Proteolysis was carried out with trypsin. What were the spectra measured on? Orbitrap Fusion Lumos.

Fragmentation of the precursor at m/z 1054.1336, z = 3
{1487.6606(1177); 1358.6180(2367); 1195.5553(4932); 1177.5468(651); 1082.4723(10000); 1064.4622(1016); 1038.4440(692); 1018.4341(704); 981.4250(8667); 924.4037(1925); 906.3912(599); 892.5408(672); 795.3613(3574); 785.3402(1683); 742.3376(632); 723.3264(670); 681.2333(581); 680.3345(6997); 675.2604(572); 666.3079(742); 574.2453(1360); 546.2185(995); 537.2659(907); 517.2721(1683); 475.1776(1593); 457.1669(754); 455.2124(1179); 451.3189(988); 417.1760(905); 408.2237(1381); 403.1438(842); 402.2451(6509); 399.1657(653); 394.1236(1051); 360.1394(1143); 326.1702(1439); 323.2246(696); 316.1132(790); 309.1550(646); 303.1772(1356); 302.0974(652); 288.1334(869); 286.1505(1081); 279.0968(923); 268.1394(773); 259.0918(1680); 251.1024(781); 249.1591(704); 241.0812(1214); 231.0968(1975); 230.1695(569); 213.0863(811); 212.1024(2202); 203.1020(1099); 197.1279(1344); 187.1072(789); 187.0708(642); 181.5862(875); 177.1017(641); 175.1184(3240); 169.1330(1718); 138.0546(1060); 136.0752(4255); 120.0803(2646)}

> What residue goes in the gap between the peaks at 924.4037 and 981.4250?
The gap amounts to 57.0213; the matching residue is glycine (G) at residue mass 57.0215.

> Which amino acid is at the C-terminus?
R = arginine.

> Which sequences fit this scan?
#1 VSGSNEPNPVEEGFTEEYLTGEDYDVQR (99%)

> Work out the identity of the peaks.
[(120.0803, "Imm-F"), (136.0752, "Imm-Y"), (169.1330, "internal PV-28"), (175.1184, "y1"), (187.0708, "internal EG"), (187.1072, "b2"), (197.1279, "internal PV"), (203.1020, "internal TE-28"), (212.1024, "internal PN"), (213.0863, "internal TE-18"), (231.0968, "internal TE"), (241.0812, "internal EE-18"), (251.1024, "internal DY-28"), (259.0918, "internal EE"), (279.0968, "internal DY"), (286.1505, "y2-17"), (302.0974, "internal GED"), (303.1772, "y2"), (309.1550, "internal PNP"), (316.1132, "internal EEG"), (326.1702, "internal PVE"), (360.1394, "internal TEE"), (394.1236, "internal DYD"), (402.2451, "y3"), (403.1438, "internal TGED"), (408.2237, "internal PNPV"), (455.2124, "internal PVEE"), (517.2721, "y4"), (537.2659, "internal PNPVE"), (574.2453, "b6"), (666.3079, "internal PNPVEE"), (680.3345, "y5"), (785.3402, "b8"), (795.3613, "y6"), (906.3912, "y7-18"), (924.4037, "y7"), (981.4250, "y8"), (1064.4622, "y9-18"), (1082.4723, "y9"), (1177.5468, "y10-18"), (1195.5553, "y10"), (1358.6180, "y11"), (1487.6606, "y12")]

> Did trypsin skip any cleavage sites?
No missed cleavages.

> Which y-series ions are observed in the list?
y1, y2, y3, y4, y5, y6, y7, y8, y9, y10, y11 and y12.

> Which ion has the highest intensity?
The signal at m/z 1082.4723 corresponds to y9, namely the last 9 residues (TGEDYDVQR), charge 1+.